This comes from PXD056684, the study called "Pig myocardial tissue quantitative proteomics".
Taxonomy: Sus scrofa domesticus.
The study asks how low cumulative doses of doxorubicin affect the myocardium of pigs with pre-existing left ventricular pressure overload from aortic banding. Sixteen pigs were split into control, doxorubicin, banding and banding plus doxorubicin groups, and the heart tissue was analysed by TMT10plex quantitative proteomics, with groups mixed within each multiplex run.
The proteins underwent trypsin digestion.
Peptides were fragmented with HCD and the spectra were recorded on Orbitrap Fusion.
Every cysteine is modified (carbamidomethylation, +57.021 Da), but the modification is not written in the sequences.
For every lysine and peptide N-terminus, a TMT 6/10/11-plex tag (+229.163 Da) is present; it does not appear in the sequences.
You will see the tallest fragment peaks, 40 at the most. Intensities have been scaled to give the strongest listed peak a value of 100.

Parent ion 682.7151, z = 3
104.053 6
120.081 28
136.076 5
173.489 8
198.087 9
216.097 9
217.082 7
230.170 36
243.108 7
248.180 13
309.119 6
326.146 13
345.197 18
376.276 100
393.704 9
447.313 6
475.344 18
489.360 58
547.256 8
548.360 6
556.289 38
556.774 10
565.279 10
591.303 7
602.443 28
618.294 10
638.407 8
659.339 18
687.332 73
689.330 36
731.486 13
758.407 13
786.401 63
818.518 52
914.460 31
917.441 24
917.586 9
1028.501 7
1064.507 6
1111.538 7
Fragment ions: y1+ +K (376.276), y2+ +I (489.360), y3+ +L (602.443), y4+ +E (731.486), y5+ +S (818.518), y6+ +V (917.586), b1+ +D (345.197), b3+ +PN (556.289), b4+ +M (687.332), b5+ +V (786.401), b6+ +Q (914.460), b7+ +N (1028.501), b8-H2O+ (1111.538), a4+ (659.339), a5+ (758.407), internal NT-H2O (198.087), internal NT (216.097), internal SE (217.082), internal QN (243.108), imm(M) (104.053), tag ion (230.170)
Proposed sequence: DPNMVQNTVSELIK
Confidence: near certain
Modifications: only the fixed ones
Calculated monoisotopic mass: 2045.1233 Da
Matched intensity: 72%
Bonds covered: 12 of 13
Observed mass: 2045.123 Da
Residues whose order the peaks leave open: P2-N3
Likely co-fragmented peptide: DSDAAVEFINNYVK/3 at m/z 681.70, with y2+ (475.344), b3+ (547.256), b4+ (618.294), y3+ (638.407), b5+ (689.330), b7+ (917.441), b8+ (1064.507)